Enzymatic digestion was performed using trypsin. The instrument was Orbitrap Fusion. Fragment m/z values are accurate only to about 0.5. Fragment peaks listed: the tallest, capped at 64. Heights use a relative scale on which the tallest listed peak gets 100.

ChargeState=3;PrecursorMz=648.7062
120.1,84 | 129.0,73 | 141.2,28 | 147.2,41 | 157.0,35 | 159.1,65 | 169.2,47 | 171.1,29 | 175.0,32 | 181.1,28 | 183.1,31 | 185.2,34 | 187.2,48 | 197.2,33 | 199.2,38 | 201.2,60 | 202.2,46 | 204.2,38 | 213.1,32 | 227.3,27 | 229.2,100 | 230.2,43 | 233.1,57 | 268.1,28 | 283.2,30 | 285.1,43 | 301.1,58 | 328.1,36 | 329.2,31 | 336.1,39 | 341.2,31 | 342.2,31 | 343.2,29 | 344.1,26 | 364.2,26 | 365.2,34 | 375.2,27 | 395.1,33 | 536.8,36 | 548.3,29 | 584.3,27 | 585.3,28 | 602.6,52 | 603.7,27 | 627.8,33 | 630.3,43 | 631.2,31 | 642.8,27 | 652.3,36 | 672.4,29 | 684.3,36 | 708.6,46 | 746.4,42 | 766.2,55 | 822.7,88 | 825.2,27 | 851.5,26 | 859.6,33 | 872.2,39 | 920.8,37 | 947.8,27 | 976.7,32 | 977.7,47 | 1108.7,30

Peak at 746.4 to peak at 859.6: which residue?
The peaks are 113.2 apart, matching leucine or isoleucine (L/I) with residue mass 113.1.

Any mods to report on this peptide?
No, nothing to report.

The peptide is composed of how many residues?
18 residues in total.

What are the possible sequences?
NSVIDLVTDKIGSQLTLK
Estimated probability: 0.99
Other candidates: none found

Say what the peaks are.
147.2: y1 +K; 181.1: y3++ +TL; 746.4: y7; 859.6: y8 +I; 652.3: y12++; 708.6: y13++ +L; 766.2: y14++ +D; 822.7: y15++ +I; 872.2: y16++ +V; 301.1: b3 +NSV; 584.3: y5-H2O; 585.3: y5-NH3; 283.2: b3-H2O; 602.6: y11++ or y5

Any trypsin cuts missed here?
Yes; the enzyme missed 1, after K10.

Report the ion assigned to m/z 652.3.
m/z 652.3 is labelled y12++, which refers to the last 12 residues (VTDKIGSQLTLK), charge 2+.